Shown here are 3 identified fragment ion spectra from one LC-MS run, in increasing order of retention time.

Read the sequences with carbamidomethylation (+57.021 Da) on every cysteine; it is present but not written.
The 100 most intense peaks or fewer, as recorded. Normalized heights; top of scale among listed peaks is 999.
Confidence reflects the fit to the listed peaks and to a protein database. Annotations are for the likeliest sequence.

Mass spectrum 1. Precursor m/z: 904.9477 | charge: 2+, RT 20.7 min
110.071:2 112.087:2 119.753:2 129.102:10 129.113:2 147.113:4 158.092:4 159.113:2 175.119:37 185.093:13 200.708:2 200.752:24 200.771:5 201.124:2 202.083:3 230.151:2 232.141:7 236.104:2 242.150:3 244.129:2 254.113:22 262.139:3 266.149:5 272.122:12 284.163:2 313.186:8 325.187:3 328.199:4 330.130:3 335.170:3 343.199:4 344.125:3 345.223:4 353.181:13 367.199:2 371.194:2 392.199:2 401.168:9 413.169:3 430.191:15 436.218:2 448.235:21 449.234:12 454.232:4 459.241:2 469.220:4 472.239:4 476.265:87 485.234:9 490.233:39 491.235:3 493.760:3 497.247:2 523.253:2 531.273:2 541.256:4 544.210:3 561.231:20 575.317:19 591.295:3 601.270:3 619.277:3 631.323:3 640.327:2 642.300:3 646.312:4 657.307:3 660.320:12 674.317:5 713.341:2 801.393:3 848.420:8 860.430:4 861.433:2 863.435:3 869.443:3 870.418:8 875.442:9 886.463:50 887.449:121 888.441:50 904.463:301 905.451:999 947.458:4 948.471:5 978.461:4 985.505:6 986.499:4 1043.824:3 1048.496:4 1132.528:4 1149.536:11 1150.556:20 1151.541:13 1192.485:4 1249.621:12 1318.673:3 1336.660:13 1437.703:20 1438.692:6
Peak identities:
147.113 y1
262.139 y2
490.233 y4
619.277 y5
848.420 y7
1048.496 y9
1149.536 y10
860.430 y16^2
185.093 b2
272.122 b3
371.194 b4
472.239 b5
129.102 y1-H2O
601.270 y5-H2O
1132.528 y10-NH3
254.113 b3-H2O
353.181 b4-H2O
454.232 b5-H2O
541.256 b6-H2O
640.327 b7-H2O
244.129 a3
343.199 a4
491.235 y4 13C
Possible peptides:
- SPSVTSVTAETKEPMDK as its M+2 isotope (prob. 99%)
Theoretical neutral mass: 1805.8717 Da | Organism: Apis mellifera | Measured neutral mass: 1807.881 Da (M+2 peak) | Order not fixed by the main ion series: S6-V7, A9-E10, T11-K12, P14-M15

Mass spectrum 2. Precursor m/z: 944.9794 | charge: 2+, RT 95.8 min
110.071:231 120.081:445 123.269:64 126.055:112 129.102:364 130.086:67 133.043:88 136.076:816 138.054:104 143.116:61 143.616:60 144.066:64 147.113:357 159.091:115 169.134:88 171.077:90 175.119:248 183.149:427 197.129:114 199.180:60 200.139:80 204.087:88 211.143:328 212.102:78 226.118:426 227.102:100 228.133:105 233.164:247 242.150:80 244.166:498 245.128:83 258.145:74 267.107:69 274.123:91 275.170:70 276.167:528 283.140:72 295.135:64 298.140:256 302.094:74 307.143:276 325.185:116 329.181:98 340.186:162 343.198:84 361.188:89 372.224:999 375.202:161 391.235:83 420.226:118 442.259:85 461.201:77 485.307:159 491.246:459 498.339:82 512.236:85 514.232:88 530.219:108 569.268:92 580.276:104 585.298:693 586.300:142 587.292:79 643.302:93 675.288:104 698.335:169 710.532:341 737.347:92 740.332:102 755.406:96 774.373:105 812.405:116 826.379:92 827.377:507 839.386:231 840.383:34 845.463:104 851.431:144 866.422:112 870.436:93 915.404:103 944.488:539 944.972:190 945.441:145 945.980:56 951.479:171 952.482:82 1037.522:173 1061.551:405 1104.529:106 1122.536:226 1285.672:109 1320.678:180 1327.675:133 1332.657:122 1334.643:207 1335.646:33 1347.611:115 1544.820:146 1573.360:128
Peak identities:
147.113 y1
244.166 y2
391.235 y3
851.431 y7
1061.551 y9
1327.675 y11
375.202 b3
698.335 b5
827.377 b6
1037.522 b8
1334.643 b11
129.102 y1-H2O
130.086 y1-NH3
737.347 y6-NH3
587.292 y10-NH3^2
233.164 a2
298.140 PEA internal
340.186 EPI internal
461.201 PEAY internal
110.071 imm(H)
120.081 imm(F)
136.076 imm(Y)
159.091 imm(W)
1335.646 b11 13C
Possible peptides:
- FINWHEPIPEAYFPK as its M+1 isotope (prob. 99%)
Theoretical neutral mass: 1886.9356 Da | Organism: Apis mellifera | Measured neutral mass: 1887.944 Da (M+1 peak) | Order not fixed by the main ion series: F1-N3, P7-I8, P9-A11

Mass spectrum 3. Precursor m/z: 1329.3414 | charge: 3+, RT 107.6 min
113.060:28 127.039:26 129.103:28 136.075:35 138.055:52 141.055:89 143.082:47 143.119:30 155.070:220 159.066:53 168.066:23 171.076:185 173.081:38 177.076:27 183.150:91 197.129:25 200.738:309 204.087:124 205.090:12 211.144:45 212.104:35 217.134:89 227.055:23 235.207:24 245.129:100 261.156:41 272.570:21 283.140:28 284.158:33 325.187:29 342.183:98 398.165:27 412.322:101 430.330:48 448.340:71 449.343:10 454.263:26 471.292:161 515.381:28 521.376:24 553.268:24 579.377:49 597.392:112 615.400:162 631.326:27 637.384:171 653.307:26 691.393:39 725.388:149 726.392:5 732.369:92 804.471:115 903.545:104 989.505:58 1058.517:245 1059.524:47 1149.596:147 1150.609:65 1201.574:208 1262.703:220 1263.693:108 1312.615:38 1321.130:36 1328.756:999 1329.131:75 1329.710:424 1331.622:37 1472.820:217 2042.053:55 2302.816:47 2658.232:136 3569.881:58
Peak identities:
261.156 y2
471.292 y4
631.326 y5
732.369 y6
989.505 y9
1201.574 y11
691.393 b7
804.471 b8
903.545 b9
1149.596 b11
1262.703 b12
1472.820 b14
129.103 y1-H2O
454.263 y4-NH3
283.140 PNA internal
325.187 LPN internal
342.183 PFP internal
398.165 PNAD internal
1150.609 b11 13C
Possible peptides:
- VNAIVHGIVMDIPIPFPLPNADACQTPDSGITCPLNK as its M+1 isotope (prob. 85%)
Theoretical neutral mass: 3983.9948 Da | Organism: Apis mellifera | Measured neutral mass: 3985.002 Da (M+1 peak) | Order not fixed by the main ion series: V1-G7, M10-D11, P13-I14, P15-T26, P27-D28, S29-I31, P34-L35, N36-K37

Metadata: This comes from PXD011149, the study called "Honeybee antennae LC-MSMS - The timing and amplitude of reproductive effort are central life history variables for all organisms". Sample origin: Apis mellifera. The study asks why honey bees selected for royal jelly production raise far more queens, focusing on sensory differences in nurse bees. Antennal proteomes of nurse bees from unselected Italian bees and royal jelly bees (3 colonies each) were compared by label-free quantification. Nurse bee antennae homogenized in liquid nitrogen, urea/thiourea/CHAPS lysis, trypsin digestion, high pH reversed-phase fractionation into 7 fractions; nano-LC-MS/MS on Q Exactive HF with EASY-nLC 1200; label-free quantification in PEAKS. The proteins were cleaved with trypsin.